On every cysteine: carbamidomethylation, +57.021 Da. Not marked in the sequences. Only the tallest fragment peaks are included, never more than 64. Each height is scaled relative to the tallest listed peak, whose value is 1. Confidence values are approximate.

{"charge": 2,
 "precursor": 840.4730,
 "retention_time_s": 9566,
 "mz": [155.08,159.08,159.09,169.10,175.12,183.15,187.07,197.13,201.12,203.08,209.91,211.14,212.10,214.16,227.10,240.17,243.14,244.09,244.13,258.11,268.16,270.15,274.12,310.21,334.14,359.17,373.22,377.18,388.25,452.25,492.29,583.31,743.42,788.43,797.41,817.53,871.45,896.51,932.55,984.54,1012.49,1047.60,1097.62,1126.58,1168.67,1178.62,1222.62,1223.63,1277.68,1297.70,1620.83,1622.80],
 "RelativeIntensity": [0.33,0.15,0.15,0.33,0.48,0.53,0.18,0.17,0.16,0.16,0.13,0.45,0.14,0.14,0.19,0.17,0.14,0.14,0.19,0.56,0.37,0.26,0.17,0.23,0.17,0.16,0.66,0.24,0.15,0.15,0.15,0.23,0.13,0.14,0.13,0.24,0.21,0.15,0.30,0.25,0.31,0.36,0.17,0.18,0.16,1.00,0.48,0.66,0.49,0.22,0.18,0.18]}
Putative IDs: {"PATIEALLQAALDPTR": "99%"}
PTMs: none
Chemical formula: C74H126N20O24
Precursor error: +3.6 ppm
Share of listed intensity explained: 22%
Bonds covered: 9 of 15
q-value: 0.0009
Protein match: Regulator of penicillin binding proteins and beta lactamase transcription (Morphogene) (bolA, Q1LM80)
Location: 5-20
Protein's organism: Cupriavidus metallidurans
Stretches of unproven order: P1-A2, Q9-D13, P14-T15
Peaks accounted for: y3 = 373.22 | y1 = 175.12 | b2 = 169.10 | b3 = 270.15 | y9 = 984.54 | b6 = 583.31 | y12 = 1297.70 | y8 = 871.45 | y10 = 1097.62 | y11 = 1168.67

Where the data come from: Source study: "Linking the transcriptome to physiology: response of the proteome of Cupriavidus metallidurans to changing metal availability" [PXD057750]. Organism of origin: Cupriavidus metallidurans CH34. Sample conditions: medium: Tris-buffered mineral salt medium with sodium gluconate. Cleaved with trypsin. The instrument in this experiment was Orbitrap Exploris 480; ions were fragmented by HCD.